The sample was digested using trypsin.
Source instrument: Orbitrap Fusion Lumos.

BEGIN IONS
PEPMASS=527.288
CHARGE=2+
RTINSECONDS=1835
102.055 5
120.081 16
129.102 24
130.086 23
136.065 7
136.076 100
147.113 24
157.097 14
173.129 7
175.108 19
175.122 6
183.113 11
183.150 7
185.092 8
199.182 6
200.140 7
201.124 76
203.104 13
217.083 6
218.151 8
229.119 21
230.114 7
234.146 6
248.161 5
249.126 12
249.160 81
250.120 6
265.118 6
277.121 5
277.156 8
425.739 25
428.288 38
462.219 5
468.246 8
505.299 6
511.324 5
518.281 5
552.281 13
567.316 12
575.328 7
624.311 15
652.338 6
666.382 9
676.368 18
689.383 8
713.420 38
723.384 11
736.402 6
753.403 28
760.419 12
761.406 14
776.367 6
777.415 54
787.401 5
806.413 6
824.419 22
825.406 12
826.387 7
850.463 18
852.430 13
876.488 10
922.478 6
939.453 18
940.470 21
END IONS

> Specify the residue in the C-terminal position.
K, that is, lysine.

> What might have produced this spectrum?
- LYTTM(ox)PIAK (99%)

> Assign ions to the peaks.
136.076 immonium Y, 249.160 a2, 201.124 y2-NH3, 777.415 y7, 713.420 y7-CH4SO, 428.288 y4, 147.113 y1, 129.102 y1-H2O, 130.086 y1-NH3, 940.470 y8, 175.108 TT-CO internal, 676.368 y6, 203.104 TT internal, 876.488 y8-CH4SO, 218.151 y2, 185.092 TT-H2O internal, 277.156 b2, 575.328 y5, 200.140 y2-H2O, 265.118 YT internal, 922.478 y8-H2O, 511.324 y5-CH4SO, 518.281 precursor-H2O++

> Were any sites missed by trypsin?
No site was missed.

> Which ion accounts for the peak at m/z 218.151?
For m/z 218.151, the assignment is y2: the last 2 residues (AK), charge 1+.

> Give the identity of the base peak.
The peak at m/z 136.076 is the ion immonium Y, which here means the immonium ion of tyrosine.

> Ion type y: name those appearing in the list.
y1, y2, y4, y5, y6, y7 and y8.